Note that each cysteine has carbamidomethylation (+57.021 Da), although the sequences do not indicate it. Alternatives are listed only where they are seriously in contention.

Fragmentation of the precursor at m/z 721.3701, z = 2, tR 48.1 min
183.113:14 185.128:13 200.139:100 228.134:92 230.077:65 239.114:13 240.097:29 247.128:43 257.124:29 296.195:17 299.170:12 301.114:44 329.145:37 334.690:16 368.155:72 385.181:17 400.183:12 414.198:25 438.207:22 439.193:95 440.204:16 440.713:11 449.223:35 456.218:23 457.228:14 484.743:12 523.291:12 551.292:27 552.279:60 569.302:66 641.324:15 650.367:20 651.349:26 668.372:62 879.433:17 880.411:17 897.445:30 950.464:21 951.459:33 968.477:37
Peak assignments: 247.128 y2 +ID; 257.124 b2 +QQ; 385.181 b3 +Q; 456.218 b4 +A; 569.302 b5 +L; 668.372 b6 +V; 897.445 b8 +ND; 968.477 b9 +A; 457.228 y4-17; 239.114 b2-18; 240.097 b2-17; 368.155 b3-17; 438.207 b4-18; 439.193 b4-17; 551.292 b5-18; 552.279 b5-17; 651.349 b6-17; 879.433 b8-18; 880.411 b8-17; 950.464 b9-18; 951.459 b9-17; 185.128 int AL; 200.139 int LN-28; 228.134 int LN; 230.077 int ND; 299.170 int ALN; 301.114 int NDA; 329.145 int VND; 400.183 int VNDA; 414.198 int NDAL
Match: QQQALVNDALNID, probability 0.99
Modified residues: none; Elemental formula: C60H100N18O23; Error: +3.3 ppm; Share of listed intensity explained: 87%; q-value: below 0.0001; Order not fixed by the main ion series: N7-D8, L10-N11, I12-D13

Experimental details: Enzyme used for proteolysis: trypsin. Measured on Q Exactive (HCD).